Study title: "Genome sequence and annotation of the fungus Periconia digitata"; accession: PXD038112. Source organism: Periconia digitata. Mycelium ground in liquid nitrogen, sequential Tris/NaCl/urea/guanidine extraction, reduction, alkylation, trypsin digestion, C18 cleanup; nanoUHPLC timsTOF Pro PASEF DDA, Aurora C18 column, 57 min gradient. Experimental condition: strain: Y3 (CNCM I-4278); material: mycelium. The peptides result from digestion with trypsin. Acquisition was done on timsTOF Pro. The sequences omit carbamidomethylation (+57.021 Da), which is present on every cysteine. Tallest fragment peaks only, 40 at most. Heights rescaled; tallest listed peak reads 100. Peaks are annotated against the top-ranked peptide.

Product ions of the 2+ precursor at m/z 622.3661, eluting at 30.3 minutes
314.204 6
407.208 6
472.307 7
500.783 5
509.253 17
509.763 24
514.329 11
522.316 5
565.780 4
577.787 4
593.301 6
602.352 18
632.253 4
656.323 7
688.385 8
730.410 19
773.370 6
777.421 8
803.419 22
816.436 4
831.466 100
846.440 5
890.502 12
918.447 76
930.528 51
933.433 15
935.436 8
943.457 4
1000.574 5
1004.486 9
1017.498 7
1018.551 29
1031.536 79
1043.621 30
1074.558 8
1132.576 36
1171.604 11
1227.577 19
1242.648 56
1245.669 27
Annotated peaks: [(314.20, "b3"), (514.33, "b5"), (522.32, "y11^2"), (602.35, "y6"), (730.41, "y8"), (831.47, "y9"), (930.53, "y10"), (1043.62, "y11")]
Call: TVLVTGASGLLGR [90%]
Modified residues: none
Theoretical neutral mass: 1242.7296 Da
Share of listed intensity explained: 31%
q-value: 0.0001
Protein: RmlD-like substrate binding domain-containing protein (PDIGIT_LOCUS2686, A0A9W4XIE9)
Taxon: Periconia digitata
Stretches of unproven order: T1-V2, G6-A7, S8-R13
Further peaks fit a co-eluting peptide: ITLDDTDAIIR/2 at m/z 623.33, with y7 803.42, y8 918.45, y9 1031.54, y10 1132.58